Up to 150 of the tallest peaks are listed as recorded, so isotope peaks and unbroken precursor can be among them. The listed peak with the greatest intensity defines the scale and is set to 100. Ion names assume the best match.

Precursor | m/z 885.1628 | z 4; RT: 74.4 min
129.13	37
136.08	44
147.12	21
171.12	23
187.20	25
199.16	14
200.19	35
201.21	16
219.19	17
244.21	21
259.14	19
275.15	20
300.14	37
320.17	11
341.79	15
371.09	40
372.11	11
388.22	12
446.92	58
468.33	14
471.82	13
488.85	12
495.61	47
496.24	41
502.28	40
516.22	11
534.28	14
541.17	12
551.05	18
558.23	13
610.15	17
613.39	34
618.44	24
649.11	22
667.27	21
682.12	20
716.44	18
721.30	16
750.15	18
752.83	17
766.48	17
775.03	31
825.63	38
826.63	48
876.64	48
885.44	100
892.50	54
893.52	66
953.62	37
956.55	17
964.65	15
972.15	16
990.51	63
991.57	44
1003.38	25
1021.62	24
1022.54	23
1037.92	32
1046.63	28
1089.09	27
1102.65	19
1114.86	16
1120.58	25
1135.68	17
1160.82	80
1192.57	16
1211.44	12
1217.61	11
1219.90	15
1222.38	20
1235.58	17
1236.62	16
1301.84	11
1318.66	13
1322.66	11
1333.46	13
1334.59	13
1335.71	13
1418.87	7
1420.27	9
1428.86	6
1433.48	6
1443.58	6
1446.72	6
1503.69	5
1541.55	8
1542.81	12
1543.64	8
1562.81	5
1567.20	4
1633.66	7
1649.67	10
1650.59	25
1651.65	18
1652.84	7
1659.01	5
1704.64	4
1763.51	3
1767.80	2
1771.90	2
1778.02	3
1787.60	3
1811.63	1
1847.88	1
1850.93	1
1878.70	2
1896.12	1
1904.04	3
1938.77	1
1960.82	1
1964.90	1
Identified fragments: 147.12: y1 +K | 275.15: y2 +K | 388.22: y3 +I | 613.39: y5 +PQ | 893.52: y7 +LS(ph) | 990.51: y8 +P | 610.15: y10++ +VE | 1333.46: y11 +D | 667.27: y11++ | 1446.72: y12 +I | 1503.69: y13 +G | 199.16: b2 +PT | 371.09: b4 +GD | 534.28: b5 +Y | 649.11: b6 +D | 775.03: b14++ | 953.62: b17++ +VEE | 1046.63: b19++ +EG | 1160.82: b21++ +ID | 129.13: y1-H2O | 341.79: y6-H3PO4++ | 446.92: y8-H3PO4++ | 1021.62: y9-H3PO4 | 1120.58: y10-H3PO4 | 1235.58: y11-H3PO4 | 1428.86: y12-H2O | 1217.61: b11-NH3 | 171.12: a2 | 516.22: y4 or b5-H2O | 892.50: y8-H3PO4 or y23+++ | 136.08: imm. Y | 372.11: b4 isotope | 991.57: y8 isotope | 1236.62: y11-H3PO4 isotope | 1334.59: y11 isotope
Proposed peptide: PTGDYDSKPSWADQVEEEGIDVEPLS(ph)PQIKK
Probability: 0.98
Modifications: phosphorylation on S26 | Elemental formula: C152H234N37O58P | Calculated mass: 3536.6236 Da | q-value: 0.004 | Taxon: Xenopus laevis

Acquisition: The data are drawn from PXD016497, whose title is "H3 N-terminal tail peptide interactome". In terms of species, the sample is from Xenopus laevis. Conditions of this sample: material: egg extract; extract: biotinylated H3.3 N-terminal tail peptide pull-down, streptavidin beads. Enzyme: trypsin. The fragmentation method was HCD, and the measurements were made on Orbitrap Fusion. The fragment scans are low resolution (about ±0.5 m/z).